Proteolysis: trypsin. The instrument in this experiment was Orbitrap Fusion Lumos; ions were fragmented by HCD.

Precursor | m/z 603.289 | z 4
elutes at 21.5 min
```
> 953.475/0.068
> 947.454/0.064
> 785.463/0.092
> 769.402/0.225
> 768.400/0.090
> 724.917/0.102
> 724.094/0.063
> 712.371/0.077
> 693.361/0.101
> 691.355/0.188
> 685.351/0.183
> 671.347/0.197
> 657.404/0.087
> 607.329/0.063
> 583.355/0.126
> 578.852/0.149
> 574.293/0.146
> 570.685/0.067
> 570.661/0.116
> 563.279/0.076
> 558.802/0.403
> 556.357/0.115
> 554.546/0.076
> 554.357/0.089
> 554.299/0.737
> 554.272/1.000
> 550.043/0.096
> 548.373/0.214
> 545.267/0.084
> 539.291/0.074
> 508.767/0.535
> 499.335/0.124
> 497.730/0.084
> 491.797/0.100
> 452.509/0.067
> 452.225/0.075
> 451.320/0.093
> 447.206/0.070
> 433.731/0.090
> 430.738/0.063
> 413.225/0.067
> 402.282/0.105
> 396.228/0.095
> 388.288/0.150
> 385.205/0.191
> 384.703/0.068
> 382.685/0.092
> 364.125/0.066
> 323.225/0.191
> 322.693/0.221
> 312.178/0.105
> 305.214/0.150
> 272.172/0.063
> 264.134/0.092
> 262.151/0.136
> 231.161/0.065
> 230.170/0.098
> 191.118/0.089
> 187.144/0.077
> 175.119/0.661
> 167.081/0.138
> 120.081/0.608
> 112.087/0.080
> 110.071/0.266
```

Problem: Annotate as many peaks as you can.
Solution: 110.071 H immonium, 112.087 R-NH3 immonium, 120.081 F immonium, 175.119 y1, 231.161 b1^2, 305.214 whole tag, 312.178 y2, 322.693 b3-H3PO4^2, 396.228 b4-H3PO4^2, 413.225 y3, 491.797 y5^2, 712.371 y9-H3PO4^2

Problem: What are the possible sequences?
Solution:
- (tmtpro)-RNS(ph)FS(ph)ENEK(tmtpro)HTHR	near certain, 99%

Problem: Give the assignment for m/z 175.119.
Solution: For m/z 175.119, the assignment is y1: the last residue (R), charge 1+.